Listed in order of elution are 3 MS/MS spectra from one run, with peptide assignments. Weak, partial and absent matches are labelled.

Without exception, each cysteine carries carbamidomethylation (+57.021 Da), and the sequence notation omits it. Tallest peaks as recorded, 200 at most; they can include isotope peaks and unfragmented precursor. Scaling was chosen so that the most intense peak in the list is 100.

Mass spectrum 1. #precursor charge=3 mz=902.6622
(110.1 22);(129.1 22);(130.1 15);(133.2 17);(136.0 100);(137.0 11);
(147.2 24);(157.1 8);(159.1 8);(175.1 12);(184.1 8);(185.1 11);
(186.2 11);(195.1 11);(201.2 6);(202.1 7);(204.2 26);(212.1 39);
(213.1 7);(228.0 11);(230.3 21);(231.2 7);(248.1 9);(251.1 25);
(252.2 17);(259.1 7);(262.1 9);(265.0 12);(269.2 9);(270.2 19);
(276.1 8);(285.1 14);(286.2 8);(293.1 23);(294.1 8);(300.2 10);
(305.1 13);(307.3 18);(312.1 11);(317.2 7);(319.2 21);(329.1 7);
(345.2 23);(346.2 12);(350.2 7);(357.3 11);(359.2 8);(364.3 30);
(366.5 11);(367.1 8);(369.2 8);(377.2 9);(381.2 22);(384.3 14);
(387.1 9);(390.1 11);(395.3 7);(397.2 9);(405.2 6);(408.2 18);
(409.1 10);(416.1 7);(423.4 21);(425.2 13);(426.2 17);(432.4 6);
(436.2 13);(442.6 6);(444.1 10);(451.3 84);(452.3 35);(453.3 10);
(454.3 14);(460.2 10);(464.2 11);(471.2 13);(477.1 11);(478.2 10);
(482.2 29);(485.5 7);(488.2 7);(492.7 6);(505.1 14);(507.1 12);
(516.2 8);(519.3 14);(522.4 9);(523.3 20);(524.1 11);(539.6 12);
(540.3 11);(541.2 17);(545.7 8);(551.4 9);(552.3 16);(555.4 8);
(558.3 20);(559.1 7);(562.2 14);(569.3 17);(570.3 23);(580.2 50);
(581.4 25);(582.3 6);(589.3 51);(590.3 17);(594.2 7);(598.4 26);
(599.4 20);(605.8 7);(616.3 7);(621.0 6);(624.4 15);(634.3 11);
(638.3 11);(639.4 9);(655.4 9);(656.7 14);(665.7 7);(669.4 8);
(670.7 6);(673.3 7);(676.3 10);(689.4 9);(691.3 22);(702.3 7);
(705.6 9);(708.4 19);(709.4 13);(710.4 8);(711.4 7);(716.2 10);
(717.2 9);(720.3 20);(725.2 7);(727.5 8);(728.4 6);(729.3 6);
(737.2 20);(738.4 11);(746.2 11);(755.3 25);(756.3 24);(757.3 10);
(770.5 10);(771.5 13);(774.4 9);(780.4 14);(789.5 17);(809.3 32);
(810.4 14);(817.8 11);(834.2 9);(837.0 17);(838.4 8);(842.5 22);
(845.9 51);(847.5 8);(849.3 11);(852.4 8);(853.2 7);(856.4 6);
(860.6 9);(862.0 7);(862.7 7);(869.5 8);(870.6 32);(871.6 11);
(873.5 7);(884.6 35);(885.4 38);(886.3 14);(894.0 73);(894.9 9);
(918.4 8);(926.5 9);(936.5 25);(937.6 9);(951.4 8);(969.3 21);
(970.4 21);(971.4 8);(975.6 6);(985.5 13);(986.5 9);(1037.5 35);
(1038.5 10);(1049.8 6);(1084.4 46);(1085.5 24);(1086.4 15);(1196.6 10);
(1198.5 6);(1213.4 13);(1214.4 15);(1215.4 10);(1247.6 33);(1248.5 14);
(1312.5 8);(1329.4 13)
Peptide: N[Deamidated]GAHTSWDDDDDYEDCTQESGCK
Match probability: 90%
Molecular formula: C106H148N30O50S2
Theoretical neutral mass: 2704.9402 Da
Matched intensity: 24%
Assignments:
110.1: imm. H
129.1: y1-H2O
136.0: imm. Y
147.2: y1
159.1: imm. W
307.3: y2
364.3: y3
381.2: b4
405.2: y7(2+)
451.3: y4
464.2: b5-H2O
482.2: b5
552.3: b6-NH3
569.3: b6
580.2: y5
581.4: y5 13C
665.7: b12(2+)
691.3: y6-NH3
708.4: y6
755.3: b7
809.3: y7
810.4: y7 13C
852.4: b8-H2O or y14-H2O(2+)
869.5: b15(2+)
951.4: y8-H2O
1084.4: y9
1085.5: y9 13C
1213.4: y10

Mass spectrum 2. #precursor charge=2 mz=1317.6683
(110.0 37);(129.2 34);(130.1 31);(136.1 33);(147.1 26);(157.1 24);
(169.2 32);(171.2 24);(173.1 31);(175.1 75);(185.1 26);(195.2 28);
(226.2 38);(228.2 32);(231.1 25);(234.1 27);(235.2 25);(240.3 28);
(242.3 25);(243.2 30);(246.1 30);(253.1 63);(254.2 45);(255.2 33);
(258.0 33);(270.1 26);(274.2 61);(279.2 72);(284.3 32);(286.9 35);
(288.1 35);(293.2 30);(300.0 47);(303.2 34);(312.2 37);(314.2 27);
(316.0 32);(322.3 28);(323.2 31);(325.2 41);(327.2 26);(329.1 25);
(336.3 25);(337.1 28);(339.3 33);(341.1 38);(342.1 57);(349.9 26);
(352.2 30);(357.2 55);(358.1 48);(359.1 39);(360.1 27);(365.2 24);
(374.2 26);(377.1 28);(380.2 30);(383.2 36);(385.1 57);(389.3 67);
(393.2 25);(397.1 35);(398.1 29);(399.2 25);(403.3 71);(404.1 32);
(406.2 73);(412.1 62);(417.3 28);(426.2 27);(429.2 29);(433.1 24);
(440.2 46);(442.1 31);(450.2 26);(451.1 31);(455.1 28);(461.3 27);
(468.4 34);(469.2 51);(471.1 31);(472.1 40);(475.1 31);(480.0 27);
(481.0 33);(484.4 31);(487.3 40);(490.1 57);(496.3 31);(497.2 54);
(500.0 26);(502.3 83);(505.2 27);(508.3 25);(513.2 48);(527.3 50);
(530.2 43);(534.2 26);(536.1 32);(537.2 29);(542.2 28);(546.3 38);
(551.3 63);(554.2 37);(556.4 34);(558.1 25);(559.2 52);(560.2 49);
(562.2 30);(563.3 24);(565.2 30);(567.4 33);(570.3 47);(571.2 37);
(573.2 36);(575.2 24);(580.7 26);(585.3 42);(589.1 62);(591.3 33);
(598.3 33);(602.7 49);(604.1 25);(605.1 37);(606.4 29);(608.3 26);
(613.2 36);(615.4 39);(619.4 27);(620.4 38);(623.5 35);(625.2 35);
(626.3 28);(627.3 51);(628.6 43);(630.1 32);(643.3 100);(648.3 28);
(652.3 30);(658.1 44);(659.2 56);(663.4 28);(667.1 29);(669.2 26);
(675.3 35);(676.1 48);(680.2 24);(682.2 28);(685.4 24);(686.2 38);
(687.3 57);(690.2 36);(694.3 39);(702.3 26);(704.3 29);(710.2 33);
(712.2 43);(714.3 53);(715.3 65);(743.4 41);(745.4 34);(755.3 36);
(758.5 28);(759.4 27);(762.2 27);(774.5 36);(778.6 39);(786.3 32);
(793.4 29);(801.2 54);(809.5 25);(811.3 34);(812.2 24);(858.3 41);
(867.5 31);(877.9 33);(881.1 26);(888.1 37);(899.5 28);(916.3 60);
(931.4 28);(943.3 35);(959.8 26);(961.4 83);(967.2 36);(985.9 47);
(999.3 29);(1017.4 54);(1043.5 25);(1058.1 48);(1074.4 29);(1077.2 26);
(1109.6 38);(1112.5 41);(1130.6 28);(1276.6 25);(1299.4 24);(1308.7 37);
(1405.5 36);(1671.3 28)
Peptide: SLSAQYEHTIVVTENGCEILTLR picked at isotope +1
Match probability: 55%
Alternative assignments: SLSAQYEHTIVVTEN[Deamidated]GCEILTLR (confidence 40%)
Either deamidation, or the instrument picked a heavier isotope.
Assignments under the best match:
110.0: imm. H
136.1: imm. Y
157.1: y1-H2O
173.1: a2
175.1: y1
270.1: b3-H2O
389.3: y3
469.2: b5-H2O
487.3: b5
502.3: y4
615.4: y5
916.3: b8
961.4: y8
1017.4: b9
1112.5: b10-H2O
1130.6: b10

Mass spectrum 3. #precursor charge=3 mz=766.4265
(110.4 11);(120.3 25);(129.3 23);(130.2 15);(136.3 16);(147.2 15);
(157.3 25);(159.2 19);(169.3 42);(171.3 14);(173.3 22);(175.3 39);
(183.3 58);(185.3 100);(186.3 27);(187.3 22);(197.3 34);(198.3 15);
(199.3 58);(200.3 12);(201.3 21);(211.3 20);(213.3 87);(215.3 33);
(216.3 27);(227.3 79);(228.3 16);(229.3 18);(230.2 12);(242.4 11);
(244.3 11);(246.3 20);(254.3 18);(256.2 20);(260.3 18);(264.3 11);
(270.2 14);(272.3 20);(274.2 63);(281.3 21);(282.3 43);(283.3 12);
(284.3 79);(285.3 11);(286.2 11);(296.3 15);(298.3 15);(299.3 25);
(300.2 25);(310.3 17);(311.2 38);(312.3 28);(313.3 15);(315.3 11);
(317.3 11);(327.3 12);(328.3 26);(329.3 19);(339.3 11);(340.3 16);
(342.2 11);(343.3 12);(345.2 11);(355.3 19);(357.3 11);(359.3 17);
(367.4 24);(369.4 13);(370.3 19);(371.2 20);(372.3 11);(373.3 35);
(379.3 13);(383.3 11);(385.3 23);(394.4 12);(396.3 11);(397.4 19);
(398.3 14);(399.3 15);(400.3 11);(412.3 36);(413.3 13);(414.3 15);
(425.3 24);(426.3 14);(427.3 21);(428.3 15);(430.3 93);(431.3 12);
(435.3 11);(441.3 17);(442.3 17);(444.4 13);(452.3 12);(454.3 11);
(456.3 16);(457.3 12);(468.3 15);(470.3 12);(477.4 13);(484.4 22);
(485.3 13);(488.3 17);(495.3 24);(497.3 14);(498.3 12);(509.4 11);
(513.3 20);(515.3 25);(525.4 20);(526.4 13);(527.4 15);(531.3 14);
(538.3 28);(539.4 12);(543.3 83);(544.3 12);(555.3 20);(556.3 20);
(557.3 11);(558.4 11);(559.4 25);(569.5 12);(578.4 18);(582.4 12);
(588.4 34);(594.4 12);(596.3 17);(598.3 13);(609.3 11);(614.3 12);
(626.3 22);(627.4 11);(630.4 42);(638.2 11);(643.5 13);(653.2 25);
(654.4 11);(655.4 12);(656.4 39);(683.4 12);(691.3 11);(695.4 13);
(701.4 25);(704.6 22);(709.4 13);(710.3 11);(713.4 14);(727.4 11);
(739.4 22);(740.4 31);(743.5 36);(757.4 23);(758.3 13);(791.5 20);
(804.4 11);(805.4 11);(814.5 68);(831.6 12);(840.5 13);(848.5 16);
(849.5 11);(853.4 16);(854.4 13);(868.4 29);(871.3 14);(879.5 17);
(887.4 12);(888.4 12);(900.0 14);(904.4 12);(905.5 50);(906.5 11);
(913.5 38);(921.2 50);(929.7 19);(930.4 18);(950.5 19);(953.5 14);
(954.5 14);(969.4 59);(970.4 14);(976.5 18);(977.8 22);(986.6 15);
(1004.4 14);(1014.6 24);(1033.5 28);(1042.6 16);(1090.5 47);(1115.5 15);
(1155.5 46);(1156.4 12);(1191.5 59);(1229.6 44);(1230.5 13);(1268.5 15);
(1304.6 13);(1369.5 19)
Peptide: LLDNVTPSARKLGADSAIDALR picked at isotope +1
Match probability: 65%
Alternative assignments: IAVVAHDLRYDGKTNQQLVR picked at isotope +1 (confidence 5%)
The evidence is split between these peptides.
Assignments under the best match:
175.3: y1
199.3: a2
227.3: b2
359.3: y3
373.3: y7(2+)
555.3: b5
656.4: b6
683.4: b13(2+)
840.5: b8
921.2: y18(2+)
1229.6: y12
1230.5: y12 13C

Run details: Sampled organism(s): Salmonella phage SPN3US. Sample conditions: material: cells; medium: M9CA medium with glucose. The proteins were cleaved with trypsin. Acquisition instrument: Orbitrap Fusion Lumos. MS2 resolution: low (0.5 m/z tolerance).